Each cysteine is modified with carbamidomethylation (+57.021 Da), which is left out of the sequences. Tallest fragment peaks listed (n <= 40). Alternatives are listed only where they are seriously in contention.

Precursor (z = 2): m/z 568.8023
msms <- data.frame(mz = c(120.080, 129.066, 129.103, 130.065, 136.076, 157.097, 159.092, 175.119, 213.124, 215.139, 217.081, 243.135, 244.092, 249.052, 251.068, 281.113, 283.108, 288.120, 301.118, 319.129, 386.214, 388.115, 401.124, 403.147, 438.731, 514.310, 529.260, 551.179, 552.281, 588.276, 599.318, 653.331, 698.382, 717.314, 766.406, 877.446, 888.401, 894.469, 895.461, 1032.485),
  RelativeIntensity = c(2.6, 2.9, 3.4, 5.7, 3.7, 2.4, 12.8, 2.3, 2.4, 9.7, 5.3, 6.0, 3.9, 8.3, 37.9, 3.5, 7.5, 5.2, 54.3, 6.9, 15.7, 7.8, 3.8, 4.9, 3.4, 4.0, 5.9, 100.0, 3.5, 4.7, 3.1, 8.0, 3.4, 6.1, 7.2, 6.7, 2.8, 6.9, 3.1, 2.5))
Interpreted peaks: a2 at 215.139, y5 at 653.331, y6 at 766.406, y7 at 894.469, y7-NH3 at 877.446, b2 at 243.135, immonium Y at 136.076, y4 at 552.281, y1-H2O at 129.103, y7-H2O^2+ at 438.731
Peptide call: LEQLTNQYK, fairly confident
Modified residues: none; Precursor error: +2.4 ppm; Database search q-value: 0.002; Species: Aspergillus oryzae; Observed mass: 1135.590 Da

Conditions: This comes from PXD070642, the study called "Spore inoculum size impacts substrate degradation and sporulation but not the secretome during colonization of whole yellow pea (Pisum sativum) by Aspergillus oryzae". The study covers Lathyrus oleraceus and Aspergillus oryzae RIB40. Experimental condition: material: aqueous extract of colonized pea; time: 7 days; medium: whole yellow pea (solid-state fermentation). Digestion enzyme: trypsin. Measurements were performed with Orbitrap Exploris 480 as the instrument.